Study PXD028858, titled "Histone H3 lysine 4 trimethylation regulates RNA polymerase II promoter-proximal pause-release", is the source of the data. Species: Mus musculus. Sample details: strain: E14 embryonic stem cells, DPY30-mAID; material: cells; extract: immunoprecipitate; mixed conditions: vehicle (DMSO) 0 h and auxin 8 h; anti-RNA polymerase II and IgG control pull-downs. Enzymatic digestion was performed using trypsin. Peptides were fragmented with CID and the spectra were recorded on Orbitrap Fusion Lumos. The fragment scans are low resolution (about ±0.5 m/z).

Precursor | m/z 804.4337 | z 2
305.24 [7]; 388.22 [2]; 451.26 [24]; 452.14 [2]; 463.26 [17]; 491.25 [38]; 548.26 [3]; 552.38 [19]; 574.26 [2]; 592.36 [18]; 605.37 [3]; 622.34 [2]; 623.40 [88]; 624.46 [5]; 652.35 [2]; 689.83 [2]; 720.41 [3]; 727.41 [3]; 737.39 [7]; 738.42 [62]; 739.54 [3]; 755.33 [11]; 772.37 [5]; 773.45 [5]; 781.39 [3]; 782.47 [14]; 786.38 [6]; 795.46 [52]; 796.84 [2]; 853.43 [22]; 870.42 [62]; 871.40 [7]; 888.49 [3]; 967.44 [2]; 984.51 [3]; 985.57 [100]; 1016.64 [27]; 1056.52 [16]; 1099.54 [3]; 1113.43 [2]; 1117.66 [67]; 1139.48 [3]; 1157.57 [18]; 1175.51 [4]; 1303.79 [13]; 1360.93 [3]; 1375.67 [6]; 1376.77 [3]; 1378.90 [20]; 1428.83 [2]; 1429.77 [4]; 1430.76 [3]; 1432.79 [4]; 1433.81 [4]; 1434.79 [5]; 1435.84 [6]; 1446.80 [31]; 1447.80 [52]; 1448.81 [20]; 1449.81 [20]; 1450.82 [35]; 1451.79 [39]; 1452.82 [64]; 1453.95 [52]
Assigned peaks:
* 985.57 = b_5
* 623.40 = y_3
* 1117.66 = y_7
* 738.42 = y_4
* 870.42 = b_4
* 795.46 = p-H2O++
* 491.25 = b_1
* 1016.64 = y_6
* 451.26 = y_1
* 853.43 = y_5
* 552.38 = y_2
* 592.36 = b_2
* 1157.57 = b_7
* 463.26 = a_1
* 1056.52 = b_6
* 755.33 = b_3
* 737.39 = b_3-H2O
* 871.40 = b_4 M+1
* 624.46 = y_3 M+1
* 1099.54 = y_7-H2O
* 1139.48 = b_7-H2O
* 720.41 = y_4-H2O
* 605.37 = y_3-H2O
* 739.54 = y_4 M+1
* 727.41 = a_3
* 574.26 = b_2-H2O
* 452.14 = y_1 M+1
* 967.44 = b_5-H2O
Best candidate: [TMTpro]-WTYDDATK[TMTpro]
Match probability: 0.99
Mods: a TMTpro tag on the N-terminus and a TMTpro tag on K8
Elemental formula: C61[13C]14H112N12[15N]4O22
Calculated monoisotopic mass: 1606.8488 Da
Bonds covered: 7 of 7
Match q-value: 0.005
Protein match: Immunoglobulin G-binding protein G (spg, P06654)